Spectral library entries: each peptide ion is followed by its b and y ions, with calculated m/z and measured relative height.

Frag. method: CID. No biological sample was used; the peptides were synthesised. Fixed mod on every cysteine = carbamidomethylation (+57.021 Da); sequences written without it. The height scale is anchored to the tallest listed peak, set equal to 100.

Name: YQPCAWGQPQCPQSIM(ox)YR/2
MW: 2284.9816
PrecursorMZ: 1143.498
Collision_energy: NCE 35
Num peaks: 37
338.182 1 y2
389.182 1 b3
485.218 3 y3
549.213 1 b4
598.302 1 y4
620.250 1 b5
648.297 1 y10^2+
685.334 2 y5
712.326 1 y11^2+
740.837 1 y12^2+
806.329 5 b6
813.392 1 y6
833.877 1 y13^2+
863.350 3 b7
869.395 1 y14^2+
910.445 13 y7
949.411 1 y15^2+
991.409 19 b8
997.937 100 y16^2+
1061.966 1 y17^2+
1070.476 6 y8
1088.462 1 b9
1198.534 1 y9
1216.520 3 b10
1295.587 47 y10
1376.551 8 b11
1423.646 3 y11
1473.604 1 b12
1480.667 12 y12
1601.662 2 b13
1666.746 4 y13
1688.694 1 b14
1737.784 1 y14
1801.778 3 b15
1897.814 1 y15
1948.814 1 b16
1994.867 1 y16

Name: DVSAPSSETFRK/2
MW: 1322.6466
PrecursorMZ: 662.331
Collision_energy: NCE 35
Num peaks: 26
215.103 6 b2
302.135 4 b3
303.214 1 y2
373.172 2 b4
384.206 1 y6^2+
427.722 1 y7^2+
450.282 2 y3
470.225 1 b5
476.248 56 y8^2+
511.767 24 y9^2+
551.330 6 y4
555.283 56 y10^2+
557.257 2 b6
589.278 1 b11^2+
604.817 70 y11^2+
644.289 4 b7
680.373 3 y5
767.405 5 y6
773.331 1 b8
854.437 6 y7
874.379 1 b9
951.489 100 y8
1021.447 1 b10
1022.527 6 y9
1109.559 13 y10
1177.548 3 b11

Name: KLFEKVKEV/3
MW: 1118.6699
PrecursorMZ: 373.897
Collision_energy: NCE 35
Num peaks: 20
118.086 8 y1
188.116 1 y3^2+
195.131 1 b3^2+
237.650 24 y4^2+
242.186 4 b2
247.129 3 y2
301.697 31 y5^2+
323.700 8 b5^2+
366.219 3 y6^2+
375.224 1 y3
389.255 4 b3
437.281 14 b7^2+
439.753 54 y7^2+
474.292 35 y4
496.295 100 y8^2+
518.297 11 b4
602.387 4 y5
646.392 4 b5
731.430 4 y6
745.461 2 b6

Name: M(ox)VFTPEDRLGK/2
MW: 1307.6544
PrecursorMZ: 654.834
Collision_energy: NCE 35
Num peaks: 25
204.134 1 y2
247.111 14 b2
317.218 2 y3
359.198 1 y6^2+
394.180 27 b3
407.725 10 y7^2+
458.248 5 y8^2+
473.319 19 y4
495.227 17 b4
531.783 27 y9^2+
553.271 5 b9^2+
581.317 12 y10^2+
581.782 12 b10^2+
588.346 10 y5
592.280 1 b5
717.389 3 y6
721.323 2 b6
814.442 100 y7
836.349 6 b7
915.489 45 y8
992.451 3 b8
1062.558 44 y9
1105.535 5 b9
1161.626 2 y10
1162.556 6 b10

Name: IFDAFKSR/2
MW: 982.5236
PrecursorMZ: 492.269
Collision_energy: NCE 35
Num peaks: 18
175.119 2 y1
261.160 13 b2
262.151 10 y2
269.161 1 y4^2+
304.679 5 y5^2+
362.193 40 y6^2+
376.187 14 b3
390.246 13 y3
405.213 2 b7^2+
435.727 66 y7^2+
447.224 6 b4
537.314 21 y4
594.292 4 b5
608.352 24 y5
722.387 1 b6
723.378 100 y6
809.419 2 b7
870.447 10 y7

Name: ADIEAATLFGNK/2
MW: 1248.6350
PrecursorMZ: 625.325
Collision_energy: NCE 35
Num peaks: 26
187.071 1 b2
261.156 7 y2
300.155 14 b3
318.177 43 y3
340.192 1 y6^2+
375.711 1 y7^2+
411.229 7 y8^2+
429.198 33 b4
465.246 82 y4
475.751 2 y9^2+
500.235 47 b5
532.293 59 y10^2+
571.272 87 b6
578.330 42 y5
589.806 2 y11^2+
672.320 30 b7
679.377 90 y6
750.414 100 y7
785.404 37 b8
821.452 90 y8
932.472 50 b9
950.494 55 y9
989.494 11 b10
1063.578 7 y10
1103.537 11 b11
1178.605 1 y11

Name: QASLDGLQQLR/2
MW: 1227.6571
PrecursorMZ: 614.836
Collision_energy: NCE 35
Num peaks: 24
175.119 5 y1
200.103 7 b2
287.135 3 b3
288.203 23 y2
329.206 1 y5^2+
400.219 4 b4
415.230 2 y7^2+
416.262 51 y3
471.772 9 y8^2+
515.246 27 b5
515.288 27 y9^2+
544.320 80 y4
550.807 2 y10^2+
572.267 2 b6
657.404 13 y5
685.352 6 b7
714.426 100 y6
813.410 6 b8
829.453 73 y7
941.469 4 b9
942.537 15 y8
1029.569 37 y9
1054.553 7 b10
1100.606 2 y10

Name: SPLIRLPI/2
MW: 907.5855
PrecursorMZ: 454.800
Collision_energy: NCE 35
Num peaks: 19
132.102 1 y1
185.092 16 b2
229.155 61 y2
284.184 1 b5^2+
298.176 31 b3
306.216 1 y5^2+
340.726 5 b6^2+
342.239 21 y3
362.758 56 y6^2+
389.253 25 b7^2+
411.260 100 b4
411.284 100 y7^2+
498.340 66 y4
567.361 14 b5
611.424 72 y5
680.445 83 b6
724.508 59 y6
777.498 1 b7
821.561 1 y7

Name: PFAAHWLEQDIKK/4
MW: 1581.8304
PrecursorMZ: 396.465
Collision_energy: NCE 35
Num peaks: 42
130.102 7 y3^3+
138.108 1 y2^2+
147.113 8 y1
194.650 66 y3^2+
211.131 5 y5^3+
245.128 12 b2
252.163 3 y4^2+
254.145 1 y6^3+
262.634 25 b5^2+
275.208 14 y2
291.840 4 y7^3+
316.166 15 b3
316.192 15 y5^2+
353.866 26 y8^3+
355.674 11 b6^2+
380.714 18 y6^2+
387.203 32 b4
399.552 3 y9^3+
412.216 12 b7^2+
423.231 6 y10^3+
437.256 30 y7^2+
446.910 81 y11^3+
476.737 37 b8^2+
479.582 5 b12^3+
495.933 100 y12^3+
503.319 11 y4
524.262 25 b5
530.295 77 y8^2+
540.767 9 b9^2+
598.280 42 b10^2+
598.825 51 y9^2+
631.377 7 y5
634.343 13 y10^2+
654.822 1 b11^2+
669.862 5 y11^2+
710.341 5 b6
743.396 1 y12^2+
760.420 5 y6
823.425 6 b7
873.504 2 y7
952.468 5 b8
1080.526 1 b9

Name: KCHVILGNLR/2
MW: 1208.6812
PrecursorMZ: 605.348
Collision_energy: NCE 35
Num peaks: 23
175.119 3 y1
288.203 6 y2
289.133 9 b2
343.221 1 y6^2+
376.218 1 b6^2+
402.246 2 y3
426.192 5 b3
459.267 20 y4
461.285 16 y8^2+
461.750 6 b8^2+
518.292 4 b9^2+
525.260 14 b4
541.300 100 y9^2+
572.352 39 y5
638.344 7 b5
685.436 49 y6
751.428 10 b6
784.504 28 y7
808.450 2 b7
921.563 44 y8
922.493 20 b8
1035.577 6 b9
1081.594 12 y9

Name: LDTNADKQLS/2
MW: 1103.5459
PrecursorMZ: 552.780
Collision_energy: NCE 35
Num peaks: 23
219.134 8 y2
229.118 5 b2
330.166 2 b3
331.179 1 y6^2+
347.193 1 y3
379.688 1 b7^2+
388.201 1 y7^2+
438.725 6 y8^2+
443.717 16 b8^2+
444.209 8 b4
475.287 5 y4
496.238 1 y9^2+
500.259 100 b9^2+
515.246 10 b5
590.314 13 y5
630.273 9 b6
661.352 7 y6
758.368 7 b7
775.394 5 y7
876.442 10 y8
886.427 50 b8
991.469 2 y9
999.511 5 b9

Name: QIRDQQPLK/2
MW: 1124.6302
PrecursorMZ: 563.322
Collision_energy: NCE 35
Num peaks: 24
242.150 3 b2
243.158 1 y4^2+
257.143 1 b4^2+
260.197 11 y2
307.187 1 y5^2+
321.172 8 b5^2+
357.250 48 y3
364.701 3 y6^2+
385.201 10 b6^2+
398.251 5 b3
433.728 38 b7^2+
442.751 5 y7^2+
485.308 5 y4
490.270 19 b8^2+
499.293 13 y8^2+
513.278 100 b4
613.367 69 y5
641.337 13 b5
728.394 8 y6
769.395 83 b6
866.448 7 b7
884.495 4 y7
979.532 42 b8
997.579 11 y8

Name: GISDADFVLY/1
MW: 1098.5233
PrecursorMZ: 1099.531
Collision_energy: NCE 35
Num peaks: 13
373.172 1 b4
394.234 1 y3
444.209 2 b5
541.302 6 y4
559.236 8 b6
656.329 3 y5
706.304 15 b7
727.366 1 y6
805.373 92 b8
842.393 1 y7
918.457 100 b9
929.425 3 y8
1042.509 1 y9